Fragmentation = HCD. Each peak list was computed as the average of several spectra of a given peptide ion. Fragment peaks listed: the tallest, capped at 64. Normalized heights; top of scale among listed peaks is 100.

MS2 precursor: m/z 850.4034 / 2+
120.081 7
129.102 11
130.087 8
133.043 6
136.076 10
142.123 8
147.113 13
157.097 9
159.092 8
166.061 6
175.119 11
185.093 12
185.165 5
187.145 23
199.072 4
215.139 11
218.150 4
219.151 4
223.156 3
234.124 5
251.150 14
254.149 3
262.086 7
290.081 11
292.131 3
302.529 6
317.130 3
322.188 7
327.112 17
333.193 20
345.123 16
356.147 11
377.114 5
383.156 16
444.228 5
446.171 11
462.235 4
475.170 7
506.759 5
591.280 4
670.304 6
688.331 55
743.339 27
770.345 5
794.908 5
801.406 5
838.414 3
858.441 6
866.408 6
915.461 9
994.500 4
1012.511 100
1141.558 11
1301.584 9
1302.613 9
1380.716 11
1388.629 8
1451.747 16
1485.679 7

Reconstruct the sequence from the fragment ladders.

The neutral mass calculated from the precursor m/z 850.4034 and charge 2+ is 1698.792 Da.

y series | from C-terminus | start H2O + H+ (19.018):
y1 147.113: +128.095 = K
y2 333.193: +186.080 = W
y3 462.235: +129.042 = E
y4 591.280: +129.045 = E
y5 688.331: +97.051 = P
y6 801.406: +113.075 = L/I
y7 858.441: +57.035 = G
y8 915.461: +57.020 = G
y10 1141.558: +226.097 = a mass that would fit E + P
y? 1301.584: +160.026 = a mass that would fit C + G
y? 1388.629: +87.045 = S
y? 1485.679: +97.050 = P
Step from the final y ion to the whole peptide (MH+): 214.12 = a mass that would fit L/I + T

Sequence with mass gaps: [214.12]PS[160.026][226.097]GGLPEEWK. Any L could be I.

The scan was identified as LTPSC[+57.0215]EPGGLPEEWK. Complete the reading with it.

- LT: calculated 214.132, observed 214.12
- C[+57.0215]: calculated 160.031, observed 160.026
- EP: calculated 226.095, observed 226.097
Its calculated mass is 1698.792 Da, and the precursor gives 1698.792.

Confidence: 0.99
Peaks accounted for: 688.33: y5, 743.34: y13++, 187.15: a2, 333.19: y2, 327.11: int PSC[+57.0215]-H2O, 345.12: int PSC[+57.0215], 147.11: y1, 185.09: int PS, 215.14: b2, 290.08: int C[+57.0215]E, 446.17: int TPSC[+57.0215], 129.10: y1-H2O, 356.15: int PEE, 1141.56: y10, 915.46: y8, 157.10: int PS-CO, 1301.58: y11, 159.09: imm W, 1388.63: y12, 130.09: y1-NH3, 1485.68: y13, 262.09: int C[+57.0215]E-CO, 133.04: imm C(cam), 858.44: y7, 506.76: y9++, 377.11: int SC[+57.0215]E, 444.23: y3-H2O, 801.41: y6, 462.24: y3, 591.28: y4